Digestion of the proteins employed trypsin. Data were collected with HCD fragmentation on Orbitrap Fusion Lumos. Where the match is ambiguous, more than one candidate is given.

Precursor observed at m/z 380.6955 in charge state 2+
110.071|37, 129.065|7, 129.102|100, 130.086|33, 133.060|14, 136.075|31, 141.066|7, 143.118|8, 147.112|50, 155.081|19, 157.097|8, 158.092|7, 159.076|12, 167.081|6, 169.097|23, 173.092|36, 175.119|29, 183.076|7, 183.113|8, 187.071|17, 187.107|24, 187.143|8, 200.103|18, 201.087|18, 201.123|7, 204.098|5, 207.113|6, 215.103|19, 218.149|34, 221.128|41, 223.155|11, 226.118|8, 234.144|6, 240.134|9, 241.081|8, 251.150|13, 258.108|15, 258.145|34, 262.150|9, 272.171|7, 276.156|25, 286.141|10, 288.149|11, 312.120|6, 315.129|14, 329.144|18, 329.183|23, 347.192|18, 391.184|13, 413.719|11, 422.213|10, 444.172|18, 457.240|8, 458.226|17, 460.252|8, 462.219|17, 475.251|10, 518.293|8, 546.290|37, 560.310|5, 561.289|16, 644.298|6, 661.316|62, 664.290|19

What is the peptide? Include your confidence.
VDAQEAK, confident

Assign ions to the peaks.
m/z 147.11: y1
m/z 218.15: y2
m/z 347.19: y3
m/z 475.25: y4
m/z 546.29: y5
m/z 661.32: y6
m/z 215.10: b2
m/z 286.14: b3
m/z 129.10: y1-H2O
m/z 130.09: y1-NH3
m/z 201.12: y2-NH3
m/z 329.18: y3-H2O
m/z 457.24: y4-H2O
m/z 458.23: y4-NH3
m/z 187.11: a2
m/z 258.15: a3
m/z 315.13: int DAQ
m/z 329.14: int AQE
m/z 444.17: int DAQE

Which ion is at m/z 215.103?
It is b2 at m/z 215.103: the first 2 residues (VD), charge 1+.

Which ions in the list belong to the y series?
y1, y2, y3, y4, y5 and y6.

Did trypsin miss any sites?
No missed sites.